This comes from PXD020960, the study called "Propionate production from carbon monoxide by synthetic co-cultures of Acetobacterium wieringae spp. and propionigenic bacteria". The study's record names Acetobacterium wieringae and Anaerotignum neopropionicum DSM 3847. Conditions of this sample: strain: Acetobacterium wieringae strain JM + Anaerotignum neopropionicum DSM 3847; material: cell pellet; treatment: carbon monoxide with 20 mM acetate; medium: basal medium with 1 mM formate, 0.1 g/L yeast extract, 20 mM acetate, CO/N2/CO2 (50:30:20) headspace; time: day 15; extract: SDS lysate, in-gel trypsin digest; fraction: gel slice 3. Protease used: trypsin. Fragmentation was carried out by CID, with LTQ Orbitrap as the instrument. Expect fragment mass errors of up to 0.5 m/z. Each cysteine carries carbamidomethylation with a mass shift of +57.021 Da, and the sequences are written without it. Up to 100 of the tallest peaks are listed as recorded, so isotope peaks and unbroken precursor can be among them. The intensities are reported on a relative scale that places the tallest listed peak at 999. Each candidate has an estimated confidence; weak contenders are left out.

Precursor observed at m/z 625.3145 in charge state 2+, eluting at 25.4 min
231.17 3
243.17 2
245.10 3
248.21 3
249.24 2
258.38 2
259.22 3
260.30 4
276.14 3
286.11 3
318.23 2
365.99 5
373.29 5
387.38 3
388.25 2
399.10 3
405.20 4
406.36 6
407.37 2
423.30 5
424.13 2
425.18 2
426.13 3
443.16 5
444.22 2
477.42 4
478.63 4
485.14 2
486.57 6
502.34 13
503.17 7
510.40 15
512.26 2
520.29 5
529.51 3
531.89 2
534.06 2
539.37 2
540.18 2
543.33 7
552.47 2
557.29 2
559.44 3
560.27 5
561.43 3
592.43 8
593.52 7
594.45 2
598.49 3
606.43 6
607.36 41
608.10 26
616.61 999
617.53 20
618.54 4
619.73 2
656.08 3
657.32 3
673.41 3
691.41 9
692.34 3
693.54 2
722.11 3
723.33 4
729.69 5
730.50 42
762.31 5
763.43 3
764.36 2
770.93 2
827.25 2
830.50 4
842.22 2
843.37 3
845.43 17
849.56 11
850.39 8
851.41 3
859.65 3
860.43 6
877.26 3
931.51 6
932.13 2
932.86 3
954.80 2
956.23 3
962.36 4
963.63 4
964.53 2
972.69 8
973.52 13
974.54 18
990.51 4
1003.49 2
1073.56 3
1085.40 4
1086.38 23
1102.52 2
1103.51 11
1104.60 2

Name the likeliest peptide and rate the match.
{"QFEDGYHIIK": 0.99}

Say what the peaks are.
  616.61 p-H2O++
  730.50 y6
  1086.38 b9-NH3

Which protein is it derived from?
Electron transfer flavoprotein small subunit (acrB_2, A0A136WBL4, Anaerotignum neopropionicum), residues 159 to 168 (other genes whose proteins hold it: 1).

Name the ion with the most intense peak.
The peak at m/z 616.61 belongs to p-H2O++, i.e. the whole peptide after loss of water.

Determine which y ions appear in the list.
y6.

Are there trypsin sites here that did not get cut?
The peptide contains none.